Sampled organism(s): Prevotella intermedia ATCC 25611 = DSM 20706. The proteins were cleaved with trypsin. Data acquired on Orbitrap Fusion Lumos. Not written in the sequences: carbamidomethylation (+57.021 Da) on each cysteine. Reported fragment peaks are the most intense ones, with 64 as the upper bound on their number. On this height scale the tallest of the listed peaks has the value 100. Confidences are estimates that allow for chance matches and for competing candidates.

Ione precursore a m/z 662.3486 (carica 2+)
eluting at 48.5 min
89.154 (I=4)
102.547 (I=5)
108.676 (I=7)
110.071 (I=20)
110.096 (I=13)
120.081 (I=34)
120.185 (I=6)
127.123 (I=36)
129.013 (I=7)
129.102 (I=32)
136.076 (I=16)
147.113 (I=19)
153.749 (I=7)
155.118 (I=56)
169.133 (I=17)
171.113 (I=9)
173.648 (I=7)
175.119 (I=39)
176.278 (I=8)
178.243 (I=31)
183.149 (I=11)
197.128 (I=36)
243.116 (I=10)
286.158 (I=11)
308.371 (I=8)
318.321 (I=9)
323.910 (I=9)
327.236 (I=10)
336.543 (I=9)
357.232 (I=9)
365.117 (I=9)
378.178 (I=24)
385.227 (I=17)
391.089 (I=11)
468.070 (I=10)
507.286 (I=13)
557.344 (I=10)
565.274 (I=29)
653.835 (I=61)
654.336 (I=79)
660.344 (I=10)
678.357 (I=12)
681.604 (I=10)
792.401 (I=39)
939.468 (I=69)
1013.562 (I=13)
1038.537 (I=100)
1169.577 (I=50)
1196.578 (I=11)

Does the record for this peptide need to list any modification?
Yes. Modification(s): an acetaldehyde adduct on the N-terminus.

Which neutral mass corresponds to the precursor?
A neutral mass of 1322.683 Da follows from (m/z − 1.00728) × 2.

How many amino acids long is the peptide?
The peptide has 11 residues.

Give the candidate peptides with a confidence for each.
(+26)-KMVFNIFGADR (90%)

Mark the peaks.
m/z 175.119: y1
m/z 565.274: y5
m/z 678.357: y6
m/z 792.401: y7
m/z 939.468: y8
m/z 1038.537: y9
m/z 1169.577: y10
m/z 155.118: b1
m/z 286.158: b2
m/z 385.227: b3
m/z 660.344: y6-18
m/z 127.123: a1
m/z 357.232: a3
m/z 653.835: p-17^2
m/z 120.081: immonium F
m/z 654.336: p-17^2 13C

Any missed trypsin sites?
Count: 1. Location: after K1.